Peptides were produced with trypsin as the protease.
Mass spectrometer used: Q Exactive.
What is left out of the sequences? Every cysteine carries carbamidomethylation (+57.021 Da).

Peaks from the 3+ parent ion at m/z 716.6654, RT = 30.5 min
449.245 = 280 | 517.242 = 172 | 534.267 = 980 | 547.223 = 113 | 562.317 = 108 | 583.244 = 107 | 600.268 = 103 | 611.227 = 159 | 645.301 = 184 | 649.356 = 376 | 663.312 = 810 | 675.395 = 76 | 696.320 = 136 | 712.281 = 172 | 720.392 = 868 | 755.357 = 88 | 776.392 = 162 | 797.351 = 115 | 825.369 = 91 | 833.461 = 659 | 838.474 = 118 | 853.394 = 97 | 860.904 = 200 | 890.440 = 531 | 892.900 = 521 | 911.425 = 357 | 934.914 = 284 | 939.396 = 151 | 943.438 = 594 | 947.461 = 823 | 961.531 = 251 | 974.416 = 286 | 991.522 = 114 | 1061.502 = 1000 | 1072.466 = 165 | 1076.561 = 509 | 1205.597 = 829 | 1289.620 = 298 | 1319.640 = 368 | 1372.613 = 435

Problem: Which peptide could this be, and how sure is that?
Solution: YVTPNHM(+15.99)DINGGGIEPDFR
Certainty: 99%
Alternative assignments: -

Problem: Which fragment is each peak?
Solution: 1061.502: y10, 534.267: y4, 947.461: y9, 663.312: y5, 943.438: y17 2+, 890.440: y8, 892.900: y16 2+, 1372.613: b13, 1289.620: y12, 974.416: b8, 934.914: y17-NH3 2+, 860.904: y16-CH4SO 2+, 645.301: y12 2+, 517.242: y4-NH3, 776.392: y6, 611.227: internal PNHM(+15.99)D
Probably co-isolated: LNEDQLASLSSQK/2 at m/z 716.87, with 600.268: b5, 649.356: y6, 720.392: y7, 961.531: y9, 1076.561: y10, 1205.597: y11, 1319.640: y12